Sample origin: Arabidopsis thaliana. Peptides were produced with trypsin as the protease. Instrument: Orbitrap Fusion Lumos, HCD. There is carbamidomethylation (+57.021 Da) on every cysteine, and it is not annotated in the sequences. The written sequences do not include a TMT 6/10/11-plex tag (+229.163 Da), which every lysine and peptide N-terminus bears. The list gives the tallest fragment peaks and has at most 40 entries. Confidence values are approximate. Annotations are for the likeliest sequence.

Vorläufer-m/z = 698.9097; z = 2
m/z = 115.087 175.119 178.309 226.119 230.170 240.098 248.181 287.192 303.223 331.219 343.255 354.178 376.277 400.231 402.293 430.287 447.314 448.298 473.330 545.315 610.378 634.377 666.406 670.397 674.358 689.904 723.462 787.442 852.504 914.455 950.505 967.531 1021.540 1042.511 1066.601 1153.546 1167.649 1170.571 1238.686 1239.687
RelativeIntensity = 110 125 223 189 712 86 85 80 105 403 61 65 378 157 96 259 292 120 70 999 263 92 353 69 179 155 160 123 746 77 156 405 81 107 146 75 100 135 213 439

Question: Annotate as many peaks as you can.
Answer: 376.277 -> y1, 447.314 -> y2, 610.378 -> y3, 723.462 -> y4, 852.504 -> y5, 967.531 -> y6, 1066.601 -> y7, 331.219 -> b1, 430.287 -> b2, 545.315 -> b3, 674.358 -> b4, 787.442 -> b5, 950.505 -> b6, 1021.540 -> b7, 303.223 -> a1, 402.293 -> a2, 689.904 -> parent-H2O^2, 230.170 -> whole tag

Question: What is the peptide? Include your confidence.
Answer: TVN[Deamidated]EIYAK, firm

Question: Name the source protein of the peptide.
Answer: Reactive Intermediate Deaminase A, chloroplastic (RIDA, Q94JQ4), residues 149 to 156; the same sequence is also encoded elsewhere (other genes: 1).